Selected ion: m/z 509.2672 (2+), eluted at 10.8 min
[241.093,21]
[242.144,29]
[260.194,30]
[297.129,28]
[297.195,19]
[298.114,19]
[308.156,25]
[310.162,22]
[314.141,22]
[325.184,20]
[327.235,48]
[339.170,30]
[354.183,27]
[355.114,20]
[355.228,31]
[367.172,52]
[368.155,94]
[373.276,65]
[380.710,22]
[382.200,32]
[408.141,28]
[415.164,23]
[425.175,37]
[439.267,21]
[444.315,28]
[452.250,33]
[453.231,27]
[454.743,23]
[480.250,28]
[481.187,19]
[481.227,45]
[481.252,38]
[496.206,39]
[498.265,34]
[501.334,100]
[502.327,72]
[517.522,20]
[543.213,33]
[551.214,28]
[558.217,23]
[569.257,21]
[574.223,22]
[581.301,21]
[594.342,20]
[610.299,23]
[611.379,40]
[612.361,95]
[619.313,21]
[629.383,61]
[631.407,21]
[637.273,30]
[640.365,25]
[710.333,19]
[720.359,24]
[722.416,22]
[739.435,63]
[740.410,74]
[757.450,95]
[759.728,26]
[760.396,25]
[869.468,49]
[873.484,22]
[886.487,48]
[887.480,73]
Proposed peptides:
1. MEQQGALLK: 0.99
Calculated monoisotopic mass: 1016.5325 Da
Error: -12.4 ppm
Matched intensity: 28%
Bond coverage: 7 of 8
Peptide ends: one end was not made by the enzyme
Residues whose order the peaks leave open: L8-K9
What each peak is: 260.194: y2; 314.141: internal QQG; 355.228: internal GALL; 373.276: y3; 444.315: y4; 501.334: y5; 574.223: b5; 612.361: y6-17; 629.383: y6; 757.450: y7; 869.468: y8-17; 886.487: y8

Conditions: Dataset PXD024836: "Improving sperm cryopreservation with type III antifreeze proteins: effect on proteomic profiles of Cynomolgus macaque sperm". Conditions of this sample: organism: Macaca fascicularis; material: sperm. Proteolytic enzyme: trypsin. Instrument = timsTOF Pro.